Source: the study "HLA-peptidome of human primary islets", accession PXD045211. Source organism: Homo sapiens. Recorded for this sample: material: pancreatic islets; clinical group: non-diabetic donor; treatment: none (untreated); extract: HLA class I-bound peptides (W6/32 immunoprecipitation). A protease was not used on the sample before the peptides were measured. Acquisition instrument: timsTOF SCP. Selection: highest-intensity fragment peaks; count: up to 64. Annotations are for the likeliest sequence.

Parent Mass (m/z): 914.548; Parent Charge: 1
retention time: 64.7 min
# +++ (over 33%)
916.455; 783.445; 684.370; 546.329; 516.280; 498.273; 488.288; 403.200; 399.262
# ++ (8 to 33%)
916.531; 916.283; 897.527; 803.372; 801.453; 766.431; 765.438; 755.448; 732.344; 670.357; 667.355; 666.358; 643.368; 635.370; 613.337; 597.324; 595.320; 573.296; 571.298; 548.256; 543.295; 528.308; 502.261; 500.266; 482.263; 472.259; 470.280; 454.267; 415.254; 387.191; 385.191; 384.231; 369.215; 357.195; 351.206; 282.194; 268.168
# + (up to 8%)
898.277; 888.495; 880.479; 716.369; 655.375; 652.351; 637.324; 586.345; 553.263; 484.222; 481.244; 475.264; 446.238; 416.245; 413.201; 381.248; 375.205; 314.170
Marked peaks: internal PAV = 268.168, b4-H2O = 351.206, b4 = 369.215, y4-H2O = 381.248, y4 = 399.262, internal PASF = 403.200, a5 = 488.288, b5-H2O = 498.273, b5 = 516.280, y5 = 546.329, internal PASFPA = 571.298, b6-H2O = 595.320, b6 = 613.337, b7-H2O = 666.358, b7 = 684.370, a8 = 755.448, b8-H2O = 765.438, b8 = 783.445, y8 = 801.453
Likeliest peptide: LPASFPAVL, high, 99%
Mods: none | Share of listed intensity explained: 55% | Bond coverage: 6 of 8 | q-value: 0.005 | Protein: Bcl-2-modifying factor (BMF, Q96LC9) | Position in protein: 106-114 | Protein's organism: Homo sapiens | Neutral mass: 913.541 Da | Residues the ladder does not order: P2-S4